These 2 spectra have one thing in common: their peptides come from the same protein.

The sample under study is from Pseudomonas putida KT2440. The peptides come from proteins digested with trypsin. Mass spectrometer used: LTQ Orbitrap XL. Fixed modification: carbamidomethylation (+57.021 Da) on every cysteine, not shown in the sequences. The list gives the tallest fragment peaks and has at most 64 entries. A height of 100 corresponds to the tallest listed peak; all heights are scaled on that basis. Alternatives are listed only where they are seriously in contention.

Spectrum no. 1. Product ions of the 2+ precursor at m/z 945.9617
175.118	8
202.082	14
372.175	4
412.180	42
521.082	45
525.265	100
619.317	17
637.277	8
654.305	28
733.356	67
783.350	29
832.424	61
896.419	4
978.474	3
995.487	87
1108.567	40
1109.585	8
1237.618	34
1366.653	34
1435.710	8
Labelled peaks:
| m/z | ion |
|---|---|
| 175.12 | y1 |
| 619.32 | y6 |
| 733.36 | y7 |
| 832.42 | y8 |
| 995.49 | y9 |
| 1108.57 | y10 |
| 1237.62 | y11 |
| 1366.65 | y12 |
| 412.18 | b4 |
| 525.27 | b5 |
| 654.31 | b6 |
| 783.35 | b7 |
| 637.28 | b6-NH3 |
| 202.08 | internal SN |
| 372.18 | internal LEE |
Assignment: (pyro)-QVSNLEELYVNGSQTAR (prob. 99%)

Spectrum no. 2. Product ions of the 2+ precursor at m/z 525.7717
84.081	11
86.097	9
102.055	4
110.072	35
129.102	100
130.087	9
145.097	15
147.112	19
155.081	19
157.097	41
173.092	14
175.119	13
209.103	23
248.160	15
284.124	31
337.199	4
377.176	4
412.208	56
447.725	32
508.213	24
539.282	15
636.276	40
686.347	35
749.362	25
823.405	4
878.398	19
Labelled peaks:
| m/z | ion |
|---|---|
| 147.11 | y1 |
| 248.16 | y2 |
| 539.28 | y4 |
| 686.35 | y5 |
| 823.41 | y6 |
| 412.21 | y6++ |
| 447.73 | y7++ |
| 157.10 | b2 |
| 130.09 | y1-NH3 |
| 129.10 | a2 |
| 209.10 | internal AH |
| 84.08 | imm(K-NH3) |
| 110.07 | imm(H) |
Assignment: GVAHFYQTK (prob. 99%)

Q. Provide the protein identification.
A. Cysteine desulfurase IscS (iscS, Q88PK8).

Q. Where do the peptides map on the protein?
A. GVAHFYQTK (85-93), QVSNLEELYVNGSQTAR (280-296).

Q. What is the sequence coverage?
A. 26 of the 404 residues, or 6%.